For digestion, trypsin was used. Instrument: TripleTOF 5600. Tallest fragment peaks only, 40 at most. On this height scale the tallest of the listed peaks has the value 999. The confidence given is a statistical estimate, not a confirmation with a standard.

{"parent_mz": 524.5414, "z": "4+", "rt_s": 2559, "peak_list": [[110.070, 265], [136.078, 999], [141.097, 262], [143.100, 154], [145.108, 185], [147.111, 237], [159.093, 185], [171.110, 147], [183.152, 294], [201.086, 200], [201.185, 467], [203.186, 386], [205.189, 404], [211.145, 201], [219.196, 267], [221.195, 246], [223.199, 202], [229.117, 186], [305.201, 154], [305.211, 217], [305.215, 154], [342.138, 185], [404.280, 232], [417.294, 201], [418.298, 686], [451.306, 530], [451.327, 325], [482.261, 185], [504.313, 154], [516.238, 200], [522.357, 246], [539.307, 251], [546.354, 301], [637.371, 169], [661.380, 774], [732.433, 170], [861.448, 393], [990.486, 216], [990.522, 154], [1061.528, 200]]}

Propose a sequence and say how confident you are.
(itraq8)-LQDAEEAVEAVNAK(itraq8)
Reliability: secure, 99%
Other contenders: none found

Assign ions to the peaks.
y1 (451.327) | y2 (522.357) | b1 (418.298) | b2 (546.354) | b3 (661.380) | b4 (732.433) | b5 (861.448) | b6 (990.522) | b7 (1061.528) | whole tag (305.215)

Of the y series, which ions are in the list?
y1 and y2.

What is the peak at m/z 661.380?
The signal at m/z 661.380 is annotated b3: the first 3 residues (LQD), charge 1+.

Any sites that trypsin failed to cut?
There are none.